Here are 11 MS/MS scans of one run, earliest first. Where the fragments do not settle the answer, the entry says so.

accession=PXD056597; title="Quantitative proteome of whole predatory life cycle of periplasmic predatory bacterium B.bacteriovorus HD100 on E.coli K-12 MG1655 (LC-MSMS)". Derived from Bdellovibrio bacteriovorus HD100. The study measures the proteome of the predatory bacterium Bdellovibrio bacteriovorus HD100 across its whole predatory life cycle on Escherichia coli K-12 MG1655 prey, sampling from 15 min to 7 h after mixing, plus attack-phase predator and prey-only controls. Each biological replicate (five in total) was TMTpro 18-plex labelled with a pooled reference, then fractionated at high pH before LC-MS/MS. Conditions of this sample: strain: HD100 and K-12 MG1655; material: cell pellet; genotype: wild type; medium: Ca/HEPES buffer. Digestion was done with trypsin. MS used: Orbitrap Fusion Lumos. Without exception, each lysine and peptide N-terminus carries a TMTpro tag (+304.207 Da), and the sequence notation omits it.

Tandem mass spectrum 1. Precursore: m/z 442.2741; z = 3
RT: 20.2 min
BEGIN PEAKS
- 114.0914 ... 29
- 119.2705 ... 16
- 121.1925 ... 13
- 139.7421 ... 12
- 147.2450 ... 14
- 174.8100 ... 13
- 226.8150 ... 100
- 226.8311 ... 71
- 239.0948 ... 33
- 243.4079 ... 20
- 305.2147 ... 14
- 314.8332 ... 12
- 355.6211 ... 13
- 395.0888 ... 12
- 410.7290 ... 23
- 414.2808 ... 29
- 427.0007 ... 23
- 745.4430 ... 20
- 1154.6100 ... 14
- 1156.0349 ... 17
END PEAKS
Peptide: no peptide assigned
Neutral mass: 1323.800 Da

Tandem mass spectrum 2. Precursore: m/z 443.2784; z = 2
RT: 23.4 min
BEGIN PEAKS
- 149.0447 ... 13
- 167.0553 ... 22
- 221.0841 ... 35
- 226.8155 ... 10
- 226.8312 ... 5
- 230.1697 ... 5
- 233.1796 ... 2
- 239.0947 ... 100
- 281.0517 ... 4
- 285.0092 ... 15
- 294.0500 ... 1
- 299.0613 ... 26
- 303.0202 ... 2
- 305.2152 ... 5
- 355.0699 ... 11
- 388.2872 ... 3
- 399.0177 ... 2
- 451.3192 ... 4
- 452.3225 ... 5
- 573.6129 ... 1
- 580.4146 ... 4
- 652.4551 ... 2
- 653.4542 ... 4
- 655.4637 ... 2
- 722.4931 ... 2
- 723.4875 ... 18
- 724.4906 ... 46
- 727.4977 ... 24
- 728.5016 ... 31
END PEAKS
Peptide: unassigned
Neutral mass: 884.542 Da

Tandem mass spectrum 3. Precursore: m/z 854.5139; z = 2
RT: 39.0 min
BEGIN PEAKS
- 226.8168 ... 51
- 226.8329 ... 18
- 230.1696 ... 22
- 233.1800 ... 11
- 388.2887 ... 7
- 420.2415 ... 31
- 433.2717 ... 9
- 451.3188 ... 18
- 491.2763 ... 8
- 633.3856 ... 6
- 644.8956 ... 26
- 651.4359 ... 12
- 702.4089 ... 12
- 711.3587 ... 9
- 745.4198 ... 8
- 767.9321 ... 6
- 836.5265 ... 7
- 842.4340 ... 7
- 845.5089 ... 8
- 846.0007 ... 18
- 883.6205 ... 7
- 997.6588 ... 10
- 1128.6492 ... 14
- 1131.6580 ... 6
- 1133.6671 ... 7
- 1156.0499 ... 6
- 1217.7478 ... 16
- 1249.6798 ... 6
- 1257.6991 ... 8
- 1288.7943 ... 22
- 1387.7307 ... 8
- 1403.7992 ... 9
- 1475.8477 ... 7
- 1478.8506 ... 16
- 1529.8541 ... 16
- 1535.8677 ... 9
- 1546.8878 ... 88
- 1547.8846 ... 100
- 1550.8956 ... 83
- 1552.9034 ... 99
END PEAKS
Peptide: DAGYNKK 98%
From protein: YCE I like family protein (Bd2001, Q6MLK7)
Protein's organism: Bdellovibrio bacteriovorus
Neutral mass: 1707.013 Da
Order not fixed by the main ion series: G3-Y4
Peak labels: 451.3188 = y1, 883.6205 = y2, 997.6588 = y3, 1217.7478 = y5, 1288.7943 = y6, 644.8956 = y6(2+), 420.2415 = b1, 491.2763 = b2, 711.3587 = b4, 1257.6991 = b6, 845.5089 = precursor-18(2+), 846.0007 = precursor-17(2+)

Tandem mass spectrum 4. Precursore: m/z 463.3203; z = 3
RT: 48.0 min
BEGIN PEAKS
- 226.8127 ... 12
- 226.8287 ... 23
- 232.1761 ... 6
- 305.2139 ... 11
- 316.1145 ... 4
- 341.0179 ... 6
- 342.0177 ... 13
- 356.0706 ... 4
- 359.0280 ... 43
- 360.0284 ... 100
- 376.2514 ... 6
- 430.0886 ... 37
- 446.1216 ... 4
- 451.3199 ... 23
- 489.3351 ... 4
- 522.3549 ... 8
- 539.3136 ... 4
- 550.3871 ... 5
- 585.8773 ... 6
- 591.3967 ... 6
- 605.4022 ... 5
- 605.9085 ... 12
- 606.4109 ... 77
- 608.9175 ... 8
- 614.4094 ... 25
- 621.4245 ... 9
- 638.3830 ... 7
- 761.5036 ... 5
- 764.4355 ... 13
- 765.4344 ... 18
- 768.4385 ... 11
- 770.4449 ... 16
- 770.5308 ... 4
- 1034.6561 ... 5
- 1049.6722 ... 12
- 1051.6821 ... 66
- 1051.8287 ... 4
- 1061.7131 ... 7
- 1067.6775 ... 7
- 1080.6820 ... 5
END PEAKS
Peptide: none found
Neutral mass: 1386.939 Da

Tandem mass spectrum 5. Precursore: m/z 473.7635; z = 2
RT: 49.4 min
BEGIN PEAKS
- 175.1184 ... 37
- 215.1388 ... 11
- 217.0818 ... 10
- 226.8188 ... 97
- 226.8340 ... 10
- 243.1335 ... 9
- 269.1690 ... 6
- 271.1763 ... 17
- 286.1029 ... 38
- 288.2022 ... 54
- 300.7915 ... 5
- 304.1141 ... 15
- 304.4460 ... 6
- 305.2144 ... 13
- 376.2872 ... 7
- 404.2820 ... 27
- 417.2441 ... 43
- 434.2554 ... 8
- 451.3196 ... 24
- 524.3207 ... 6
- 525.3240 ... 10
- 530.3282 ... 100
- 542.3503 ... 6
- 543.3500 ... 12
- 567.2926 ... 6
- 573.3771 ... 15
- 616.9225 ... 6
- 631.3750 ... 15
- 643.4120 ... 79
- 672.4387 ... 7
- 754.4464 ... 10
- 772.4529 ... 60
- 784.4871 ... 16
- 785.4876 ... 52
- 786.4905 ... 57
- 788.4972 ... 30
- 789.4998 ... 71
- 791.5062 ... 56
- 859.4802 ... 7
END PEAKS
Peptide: unassigned
Neutral mass: 945.512 Da

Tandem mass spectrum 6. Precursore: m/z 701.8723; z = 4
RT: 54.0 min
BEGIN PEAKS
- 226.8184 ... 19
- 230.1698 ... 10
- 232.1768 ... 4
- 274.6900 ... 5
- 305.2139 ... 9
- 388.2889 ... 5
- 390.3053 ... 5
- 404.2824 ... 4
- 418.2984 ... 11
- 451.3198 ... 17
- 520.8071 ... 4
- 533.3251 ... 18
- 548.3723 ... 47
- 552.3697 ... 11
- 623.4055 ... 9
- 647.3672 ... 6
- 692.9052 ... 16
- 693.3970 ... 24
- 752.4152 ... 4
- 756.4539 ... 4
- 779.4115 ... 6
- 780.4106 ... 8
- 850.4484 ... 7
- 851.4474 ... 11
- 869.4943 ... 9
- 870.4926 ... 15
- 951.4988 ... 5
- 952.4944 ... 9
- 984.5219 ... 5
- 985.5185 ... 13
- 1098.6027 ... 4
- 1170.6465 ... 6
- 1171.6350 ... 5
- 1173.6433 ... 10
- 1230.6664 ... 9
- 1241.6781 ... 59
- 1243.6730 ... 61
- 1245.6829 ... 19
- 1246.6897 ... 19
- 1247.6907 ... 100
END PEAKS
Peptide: unidentified
Neutral mass: 2803.460 Da

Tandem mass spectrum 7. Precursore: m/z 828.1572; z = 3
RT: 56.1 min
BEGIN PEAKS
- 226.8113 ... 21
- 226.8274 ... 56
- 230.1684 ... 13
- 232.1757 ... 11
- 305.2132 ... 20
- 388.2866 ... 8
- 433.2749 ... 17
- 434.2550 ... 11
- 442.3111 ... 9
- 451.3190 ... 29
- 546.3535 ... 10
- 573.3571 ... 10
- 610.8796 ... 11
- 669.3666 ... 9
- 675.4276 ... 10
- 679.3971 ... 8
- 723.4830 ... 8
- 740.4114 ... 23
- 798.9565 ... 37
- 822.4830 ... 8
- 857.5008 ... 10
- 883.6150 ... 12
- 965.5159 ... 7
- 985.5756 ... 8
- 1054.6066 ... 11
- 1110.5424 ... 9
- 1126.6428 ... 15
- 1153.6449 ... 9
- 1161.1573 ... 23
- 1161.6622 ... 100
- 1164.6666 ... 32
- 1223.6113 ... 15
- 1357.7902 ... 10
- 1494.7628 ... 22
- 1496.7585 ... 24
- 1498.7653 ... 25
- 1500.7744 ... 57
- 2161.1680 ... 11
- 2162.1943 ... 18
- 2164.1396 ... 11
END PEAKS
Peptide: EGMKAPDFDKK 99%
From protein: Uncharacterized protein (Bd1970, Q6MLN7)
Protein's organism: Bdellovibrio bacteriovorus
Neutral mass: 2481.450 Da
Order not fixed by the main ion series: G2-K4, P6-D7, F8-D9
Peak labels: 451.3190 = y1, 883.6150 = y2, 442.3111 = y2(2+), 573.3571 = y4(2+), 1357.7902 = y6, 679.3971 = y6(2+), 434.2550 = b1, 1054.6066 = b4, 669.3666 = b7(2+), 305.2132 = cleaved tag

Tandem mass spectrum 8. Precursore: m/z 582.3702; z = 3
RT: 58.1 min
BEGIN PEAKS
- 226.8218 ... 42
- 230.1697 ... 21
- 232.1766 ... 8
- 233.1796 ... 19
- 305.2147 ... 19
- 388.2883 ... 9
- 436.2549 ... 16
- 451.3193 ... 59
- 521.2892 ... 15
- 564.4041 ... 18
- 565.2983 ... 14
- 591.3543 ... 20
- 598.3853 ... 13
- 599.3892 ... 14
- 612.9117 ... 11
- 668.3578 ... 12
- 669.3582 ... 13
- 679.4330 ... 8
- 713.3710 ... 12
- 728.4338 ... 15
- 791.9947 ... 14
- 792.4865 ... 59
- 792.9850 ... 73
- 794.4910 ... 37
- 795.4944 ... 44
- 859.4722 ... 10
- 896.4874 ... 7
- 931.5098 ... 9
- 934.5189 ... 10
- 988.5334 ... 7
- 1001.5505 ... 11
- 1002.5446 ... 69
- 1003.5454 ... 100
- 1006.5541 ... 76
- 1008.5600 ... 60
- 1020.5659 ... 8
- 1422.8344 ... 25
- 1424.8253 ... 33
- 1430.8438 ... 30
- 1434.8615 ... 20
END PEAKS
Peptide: TDKLDLK 75%
Neutral mass: 1744.089 Da
Peak labels: 451.3193 = y1, 564.4041 = y2, 679.4330 = y3, 612.9117 = y5(2+), 521.2892 = b2, 591.3543 = b5(2+), 305.2147 = cleaved tag

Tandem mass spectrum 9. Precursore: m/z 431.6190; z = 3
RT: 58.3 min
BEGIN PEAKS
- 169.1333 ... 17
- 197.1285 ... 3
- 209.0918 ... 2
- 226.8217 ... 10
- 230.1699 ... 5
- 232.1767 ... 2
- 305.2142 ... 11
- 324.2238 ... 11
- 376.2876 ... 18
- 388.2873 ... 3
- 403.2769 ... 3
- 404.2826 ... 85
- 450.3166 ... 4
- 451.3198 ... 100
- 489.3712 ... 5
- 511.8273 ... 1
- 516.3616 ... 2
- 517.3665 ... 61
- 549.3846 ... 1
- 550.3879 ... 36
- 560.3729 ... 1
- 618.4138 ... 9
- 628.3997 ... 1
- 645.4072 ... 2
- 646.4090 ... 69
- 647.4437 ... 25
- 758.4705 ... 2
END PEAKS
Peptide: unidentified
Neutral mass: 1291.835 Da

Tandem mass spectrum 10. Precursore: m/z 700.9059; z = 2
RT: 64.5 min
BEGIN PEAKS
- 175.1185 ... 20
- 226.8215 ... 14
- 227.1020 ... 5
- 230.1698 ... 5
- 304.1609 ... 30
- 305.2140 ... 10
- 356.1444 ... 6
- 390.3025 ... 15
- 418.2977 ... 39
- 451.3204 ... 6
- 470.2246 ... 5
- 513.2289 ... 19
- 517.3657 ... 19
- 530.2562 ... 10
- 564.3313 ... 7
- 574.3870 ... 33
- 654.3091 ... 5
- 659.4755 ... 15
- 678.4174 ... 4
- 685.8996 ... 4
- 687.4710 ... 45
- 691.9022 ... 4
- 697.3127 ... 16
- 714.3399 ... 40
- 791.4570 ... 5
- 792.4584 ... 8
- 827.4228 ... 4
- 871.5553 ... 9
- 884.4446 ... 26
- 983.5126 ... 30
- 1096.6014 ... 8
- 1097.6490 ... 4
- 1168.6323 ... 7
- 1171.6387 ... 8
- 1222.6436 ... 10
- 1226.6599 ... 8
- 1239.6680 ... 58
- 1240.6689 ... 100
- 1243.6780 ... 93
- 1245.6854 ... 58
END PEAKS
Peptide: LVGIPSPEER 99%
From protein: Putative oligopeptide transport system ATP-binding protein (appD, Q6ML33)
Protein's organism: Bdellovibrio bacteriovorus
Neutral mass: 1399.797 Da
Order not fixed by the main ion series: P5-S6, P7-E8
Peak labels: 175.1185 = y1, 304.1609 = y2, 530.2562 = y4, 714.3399 = y6, 827.4228 = y7, 884.4446 = y8, 983.5126 = y9, 418.2977 = b1, 517.3657 = b2, 574.3870 = b3, 687.4710 = b4, 871.5553 = b6, 1097.6490 = b8, 513.2289 = y4-17, 697.3127 = y6-17, 390.3025 = a1, 659.4755 = a4, 691.9022 = precursor-18(2+), 227.1020 = PE internal, 356.1444 = PEE internal, 305.2140 = cleaved tag

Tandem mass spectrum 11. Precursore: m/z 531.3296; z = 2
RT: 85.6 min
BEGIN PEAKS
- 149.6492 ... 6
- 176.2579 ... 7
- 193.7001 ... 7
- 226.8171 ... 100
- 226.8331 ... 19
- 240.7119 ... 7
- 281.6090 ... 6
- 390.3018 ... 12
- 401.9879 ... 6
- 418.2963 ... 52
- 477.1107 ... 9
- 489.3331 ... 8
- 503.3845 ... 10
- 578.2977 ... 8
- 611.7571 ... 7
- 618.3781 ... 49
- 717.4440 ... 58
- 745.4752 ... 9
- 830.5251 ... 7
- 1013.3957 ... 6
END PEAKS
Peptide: none found
Neutral mass: 1060.645 Da